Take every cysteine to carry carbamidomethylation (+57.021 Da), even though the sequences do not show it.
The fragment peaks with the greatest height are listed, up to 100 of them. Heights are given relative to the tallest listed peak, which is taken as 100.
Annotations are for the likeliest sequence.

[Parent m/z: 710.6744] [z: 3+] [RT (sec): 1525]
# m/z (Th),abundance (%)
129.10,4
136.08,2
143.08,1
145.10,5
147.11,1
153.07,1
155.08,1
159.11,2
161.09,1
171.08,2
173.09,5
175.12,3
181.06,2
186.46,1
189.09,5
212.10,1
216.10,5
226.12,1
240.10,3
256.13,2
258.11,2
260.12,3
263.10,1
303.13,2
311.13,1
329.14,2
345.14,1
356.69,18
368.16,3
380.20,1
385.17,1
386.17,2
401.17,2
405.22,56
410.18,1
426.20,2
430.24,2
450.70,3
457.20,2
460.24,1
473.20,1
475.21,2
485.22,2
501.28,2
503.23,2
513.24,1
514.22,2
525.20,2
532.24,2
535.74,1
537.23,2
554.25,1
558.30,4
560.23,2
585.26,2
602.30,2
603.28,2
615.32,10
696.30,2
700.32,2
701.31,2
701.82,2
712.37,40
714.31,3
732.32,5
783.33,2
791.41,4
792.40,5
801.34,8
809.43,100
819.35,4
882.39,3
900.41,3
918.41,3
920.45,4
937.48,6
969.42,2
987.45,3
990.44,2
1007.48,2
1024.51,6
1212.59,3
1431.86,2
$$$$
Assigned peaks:
175.12 → y1
430.24 → y4
501.28 → y5
558.30 → y6
615.32 → y7
712.37 → y8
356.69 → y8(2+)
809.43 → y9
405.22 → y9(2+)
937.48 → y10
1024.51 → y11
1212.59 → y13
173.09 → b2
260.12 → b3
475.21 → b5
532.24 → b6
603.28 → b7
732.32 → b8
819.35 → b9
918.41 → b10
791.41 → y9-H2O
792.40 → y9-NH3
920.45 → y10-NH3
460.24 → y10-H2O(2+)
1007.48 → y11-NH3
155.08 → b2-H2O
329.14 → b4-H2O
457.20 → b5-H2O
514.22 → b6-H2O
585.26 → b7-H2O
714.31 → b8-H2O
801.34 → b9-H2O
900.41 → b10-H2O
987.45 → b11-H2O
145.10 → a2
161.09 → int. ST-CO
171.08 → int. ST-H2O
189.09 → int. ST
212.10 → int. PGG
216.10 → int. SQ
226.12 → int. QP
240.10 → int. GAE-H2O
256.13 → int. GPT
258.11 → int. GAE
303.13 → int. SSQ
345.14 → int. GAES
386.17 → int. QGAE
Leading candidate: TASSQGAESVSTSQPPGGAGPTR - confident
PTMs: none
Molecular formula: C85H140N28O36
Calculated mass: 2128.9985 Da
Mass error: +1.3 ppm
Explained intensity: 85%
Protein match: Transmembrane protein (TGME49_241240, S8GFM4)
Precursor neutral mass: 2129.001 Da

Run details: In terms of species, the sample is from Toxoplasma gondii ME49. Sample details: strain: ME49; extract: in-gel tryptic digest. Proteolysis was carried out with trypsin. Analysis was carried out on Orbitrap Eclipse.